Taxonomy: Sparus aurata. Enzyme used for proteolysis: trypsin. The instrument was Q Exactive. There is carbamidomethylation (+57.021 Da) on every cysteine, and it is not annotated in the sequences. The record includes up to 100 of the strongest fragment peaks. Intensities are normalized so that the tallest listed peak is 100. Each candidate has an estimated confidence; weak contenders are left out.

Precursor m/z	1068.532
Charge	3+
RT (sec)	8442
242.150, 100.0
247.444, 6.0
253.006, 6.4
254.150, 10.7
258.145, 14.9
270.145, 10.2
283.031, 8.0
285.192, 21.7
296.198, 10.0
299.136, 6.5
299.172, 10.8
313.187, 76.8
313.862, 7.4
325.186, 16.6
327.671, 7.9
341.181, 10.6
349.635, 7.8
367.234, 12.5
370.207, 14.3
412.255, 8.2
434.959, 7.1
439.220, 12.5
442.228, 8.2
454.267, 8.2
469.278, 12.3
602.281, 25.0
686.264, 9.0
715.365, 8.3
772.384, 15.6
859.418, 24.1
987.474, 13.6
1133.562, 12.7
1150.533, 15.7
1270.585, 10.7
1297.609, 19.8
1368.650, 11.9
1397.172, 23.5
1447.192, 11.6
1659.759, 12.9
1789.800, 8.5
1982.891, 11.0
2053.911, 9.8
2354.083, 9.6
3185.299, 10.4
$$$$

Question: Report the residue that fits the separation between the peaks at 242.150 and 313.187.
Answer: The separation is 71.037, consistent with alanine (A) at residue mass 71.037.

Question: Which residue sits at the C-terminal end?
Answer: K (lysine).

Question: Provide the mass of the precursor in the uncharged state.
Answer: A neutral mass of 3202.574 Da follows from (m/z − 1.00728) × 3.

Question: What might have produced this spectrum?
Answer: AVAAVGPVSVAIDAGHESFQFYQSGIYYEK
Probability: 99%

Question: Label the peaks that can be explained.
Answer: 242.150: b3, 254.150: int(VGP), 258.145: y2-H2O, 285.192: a4, 299.172: int(AAVG), 313.187: b4, 325.186: int(AVGP), 341.181: int(GPVS), 412.255: b5, 439.220: y3, 454.267: int(PVSVA), 469.278: b6, 602.281: y4, 715.365: y5, 772.384: y6, 859.418: y7, 987.474: y8, 1150.533: y9, 1297.609: y10, 1659.759: y13, 1982.891: y16, 2053.911: y17

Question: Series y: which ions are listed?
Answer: y3, y4, y5, y6, y7, y8, y9, y10, y13, y16 and y17.

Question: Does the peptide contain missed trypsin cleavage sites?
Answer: Count: 0.

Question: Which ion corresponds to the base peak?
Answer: It is b3 at m/z 242.150: the first 3 residues (AVA), charge 1+.

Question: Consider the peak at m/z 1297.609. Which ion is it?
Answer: Ion: y10. m/z: 1297.609. Corresponds to the last 10 residues (FYQSGIYYEK), charge 1+.